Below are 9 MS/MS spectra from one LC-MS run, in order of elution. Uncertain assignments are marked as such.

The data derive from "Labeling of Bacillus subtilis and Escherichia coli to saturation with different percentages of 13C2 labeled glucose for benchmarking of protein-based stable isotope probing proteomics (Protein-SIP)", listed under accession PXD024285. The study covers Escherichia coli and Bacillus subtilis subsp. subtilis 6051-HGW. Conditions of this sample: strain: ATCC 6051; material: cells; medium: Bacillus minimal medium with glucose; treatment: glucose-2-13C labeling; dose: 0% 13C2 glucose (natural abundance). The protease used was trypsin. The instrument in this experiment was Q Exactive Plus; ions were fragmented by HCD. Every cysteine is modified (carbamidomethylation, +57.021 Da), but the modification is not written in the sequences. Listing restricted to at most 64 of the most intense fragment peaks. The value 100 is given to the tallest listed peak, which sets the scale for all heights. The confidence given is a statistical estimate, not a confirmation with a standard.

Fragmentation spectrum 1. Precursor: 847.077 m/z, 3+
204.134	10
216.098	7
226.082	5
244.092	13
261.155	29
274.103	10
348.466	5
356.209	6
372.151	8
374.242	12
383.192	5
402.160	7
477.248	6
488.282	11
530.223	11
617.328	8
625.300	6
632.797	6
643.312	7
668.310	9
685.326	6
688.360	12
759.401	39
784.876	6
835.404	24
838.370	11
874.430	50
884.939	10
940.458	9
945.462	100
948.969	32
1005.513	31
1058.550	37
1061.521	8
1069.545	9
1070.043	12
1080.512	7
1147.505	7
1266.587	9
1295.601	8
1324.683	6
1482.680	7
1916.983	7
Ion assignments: nothing assigned
Candidate sequences: unknown

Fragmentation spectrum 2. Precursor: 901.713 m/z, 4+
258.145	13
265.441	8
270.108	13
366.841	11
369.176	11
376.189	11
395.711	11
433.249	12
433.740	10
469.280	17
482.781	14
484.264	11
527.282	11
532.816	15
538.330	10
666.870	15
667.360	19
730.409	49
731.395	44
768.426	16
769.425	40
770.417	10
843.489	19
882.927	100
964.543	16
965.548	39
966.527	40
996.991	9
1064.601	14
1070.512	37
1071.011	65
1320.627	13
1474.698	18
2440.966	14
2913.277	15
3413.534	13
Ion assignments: 730.41: y7, 843.49: y8, 882.93: y18(2+), 996.99: y20(2+), 1070.51: y21(2+), 527.28: b5, 769.43: b7, 433.74: b8(2+), 965.55: b9, 1064.60: b10, 532.82: b10(2+), 667.36: b13-H2O(2+), 258.15: a3, 270.11: internal-DPG, 376.19: internal-FID, 1071.01: y21(2+) 13C
Candidate sequences:
1. VAN(deam)QLKNPVVGETIFIDPGHGDQDSGAIGNGLLEK [fair]
2. VANQLKN(deam)PVVGETIFIDPGHGDQDSGAIGNGLLEK [speculative]

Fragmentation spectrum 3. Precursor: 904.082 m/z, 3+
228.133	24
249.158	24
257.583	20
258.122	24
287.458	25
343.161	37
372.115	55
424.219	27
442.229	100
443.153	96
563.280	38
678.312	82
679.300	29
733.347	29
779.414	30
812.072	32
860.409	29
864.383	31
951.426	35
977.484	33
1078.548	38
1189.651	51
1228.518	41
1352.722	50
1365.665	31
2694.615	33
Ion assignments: 563.28: y5, 678.31: y6, 864.38: y7, 951.43: y8, 1228.52: y11, 343.16: b4-H2O, 442.23: b5-H2O
Candidate sequences:
1. TGTTVPDTTAFQVYGGYSWN(deam)SNTNK [tentative]

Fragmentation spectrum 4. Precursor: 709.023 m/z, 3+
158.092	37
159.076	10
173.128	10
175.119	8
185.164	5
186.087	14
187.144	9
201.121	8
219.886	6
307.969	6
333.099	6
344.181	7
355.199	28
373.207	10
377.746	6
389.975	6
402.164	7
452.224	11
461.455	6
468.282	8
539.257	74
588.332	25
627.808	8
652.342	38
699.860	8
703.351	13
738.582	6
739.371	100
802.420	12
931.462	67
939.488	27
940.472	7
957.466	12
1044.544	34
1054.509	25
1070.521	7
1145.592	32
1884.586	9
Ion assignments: 175.12: y1, 452.22: y3, 539.26: y4, 652.34: y5, 739.37: y6, 939.49: y8, 1054.51: y9, 186.09: b2, 402.16: b4, 957.47: b9, 627.81: b12-H2O(2+), 158.09: a2
Candidate sequences:
1. NATDNAKELIDSLSLSYNR at M+1 [firm]
PTMs: none
Cleavages seen: 10 of 18
Protein: ATP synthase gamma chain (atpG, P37810)
Taxon: Bacillus subtilis

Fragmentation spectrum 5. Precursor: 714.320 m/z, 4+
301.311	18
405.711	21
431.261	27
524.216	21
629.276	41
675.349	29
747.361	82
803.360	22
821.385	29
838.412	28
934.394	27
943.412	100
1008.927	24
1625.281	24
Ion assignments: 431.26: y4, 747.36: y7, 524.22: y9(2+), 943.41: y17(2+), 1008.93: y18(2+), 675.35: b6, 838.41: b7, 934.39: y17-H2O(2+), 821.39: b7-NH3
Candidate sequences:
1. EKGVNFYMPEDVLVADDFSNDANVK, carrying a calcium ion in place of two protons (+37.947 Da) at an undetermined site [tentative]

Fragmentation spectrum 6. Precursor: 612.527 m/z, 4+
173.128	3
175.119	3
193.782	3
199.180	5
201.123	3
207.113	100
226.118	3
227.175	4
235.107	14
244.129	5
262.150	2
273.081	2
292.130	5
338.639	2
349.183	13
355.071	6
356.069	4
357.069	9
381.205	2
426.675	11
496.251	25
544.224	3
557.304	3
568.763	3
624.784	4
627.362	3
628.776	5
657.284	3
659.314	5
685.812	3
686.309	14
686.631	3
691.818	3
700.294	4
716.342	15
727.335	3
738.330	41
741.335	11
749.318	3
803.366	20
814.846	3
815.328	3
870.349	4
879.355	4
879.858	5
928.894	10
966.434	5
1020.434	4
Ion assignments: 175.12: y1, 262.15: y2, 349.18: y3, 496.25: y4, 659.31: y5, 716.34: y6, 803.37: y7, 966.43: y8, 624.78: y11(2+), 814.85: y15(2+), 879.36: y16(2+), 928.89: y17(2+), 235.11: b2, 292.13: b3, 870.35: y16-H2O(2+), 1020.43: y19-NH3(2+), 207.11: a2, 173.13: internal-SI-CO, 201.12: internal-SI, 226.12: internal-PQ, 244.13: internal-GVS, 879.86: y16(2+) 13C
Candidate sequences:
1. SFGVSIVEGGDIGPQYSGYFSSR + a calcium ion in place of two protons (+37.947 Da) (site open) [good]
Protein: Cell wall-binding protein YqgA (yqgA, P54484)
Taxon: Bacillus subtilis

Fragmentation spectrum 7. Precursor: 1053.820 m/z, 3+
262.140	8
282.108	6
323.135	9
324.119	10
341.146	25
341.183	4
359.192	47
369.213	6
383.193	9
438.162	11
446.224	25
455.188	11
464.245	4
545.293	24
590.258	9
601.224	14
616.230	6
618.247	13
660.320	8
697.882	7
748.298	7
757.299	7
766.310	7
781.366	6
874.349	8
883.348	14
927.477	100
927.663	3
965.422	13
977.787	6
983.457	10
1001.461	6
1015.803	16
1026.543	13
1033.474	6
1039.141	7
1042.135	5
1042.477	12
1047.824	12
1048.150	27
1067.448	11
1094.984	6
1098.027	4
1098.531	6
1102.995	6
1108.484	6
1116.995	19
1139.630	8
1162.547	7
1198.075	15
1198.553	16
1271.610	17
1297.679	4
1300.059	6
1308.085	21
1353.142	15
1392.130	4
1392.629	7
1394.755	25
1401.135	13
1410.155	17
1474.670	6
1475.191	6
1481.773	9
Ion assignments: 262.14: y2, 359.19: y3, 446.22: y4, 545.29: y5, 660.32: y6, 927.48: y9, 464.25: y9(2+), 1026.54: y10, 1139.63: y11, 1297.68: y13, 1394.76: y14, 697.88: y14(2+), 1481.77: y15, 1098.03: y21(2+), 1162.55: y22(2+), 1198.08: y23(2+), 1271.61: y24(2+), 1353.14: y25(2+), 1410.16: y26(2+), 1474.67: y27(2+), 983.46: y27(3+), 1015.80: y28(3+), 341.15: b3, 455.19: b4, 618.25: b5, 341.18: y3-H2O, 1401.14: y26-H2O(2+), 323.14: b3-H2O, 324.12: b3-NH3, 438.16: b4-NH3, 601.22: b5-NH3, 748.30: b6-NH3, 590.26: a5, 1047.82: precursor-H2O(3+), 1048.15: precursor-NH3(3+), 369.21: internal-PGTL, 383.19: internal-PGID, 1098.53: y21(2+) 13C
Candidate sequences:
1. NPENYFAEVEQATFSPGTLVPGIDVSPDK with a calcium ion in place of two protons (+37.947 Da) (unlocalised) [good]
Protein: Vegetative catalase (katA, P26901)
Taxon: Bacillus subtilis

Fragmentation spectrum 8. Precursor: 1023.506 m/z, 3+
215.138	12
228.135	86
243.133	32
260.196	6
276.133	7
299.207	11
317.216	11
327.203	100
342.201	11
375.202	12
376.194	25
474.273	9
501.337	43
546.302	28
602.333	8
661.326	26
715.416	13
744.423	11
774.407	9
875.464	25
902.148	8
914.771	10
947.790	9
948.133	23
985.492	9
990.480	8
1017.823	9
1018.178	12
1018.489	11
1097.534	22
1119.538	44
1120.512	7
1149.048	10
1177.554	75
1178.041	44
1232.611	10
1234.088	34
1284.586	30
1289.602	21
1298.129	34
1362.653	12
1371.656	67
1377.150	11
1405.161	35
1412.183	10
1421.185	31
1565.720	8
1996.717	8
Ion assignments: nothing assigned
Candidate sequences: no reliable match

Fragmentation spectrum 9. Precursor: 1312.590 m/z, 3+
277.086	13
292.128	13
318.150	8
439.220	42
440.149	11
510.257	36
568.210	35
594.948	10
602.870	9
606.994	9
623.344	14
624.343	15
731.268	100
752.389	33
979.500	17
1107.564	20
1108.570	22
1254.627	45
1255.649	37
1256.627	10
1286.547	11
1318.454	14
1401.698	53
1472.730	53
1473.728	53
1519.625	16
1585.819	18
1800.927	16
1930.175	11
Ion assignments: 439.22: y3, 510.26: y4, 623.34: y5, 752.39: y6, 979.50: y8, 1107.56: y9, 1254.63: y10, 1401.70: y11, 1472.73: y12, 1585.82: y13, 277.09: b2, 440.15: b3, 568.21: b4, 731.27: b5, 1318.45: b10, 292.13: internal-YQ, 624.34: y5 13C, 1108.57: y9 13C, 1473.73: y12 13C
Candidate sequences:
1. M(ox)EYQYPMN(deam)EDWTTEEAVDVIAFFQQVELAYEK at M+2 [fair]
2. M(ox)EYQYPMNEDWTTEEAVDVIAFFQQVELAYEK at M+3 [speculative]
Protein: UPF0223 protein YktA (yktA, Q45497)
Taxon: Bacillus subtilis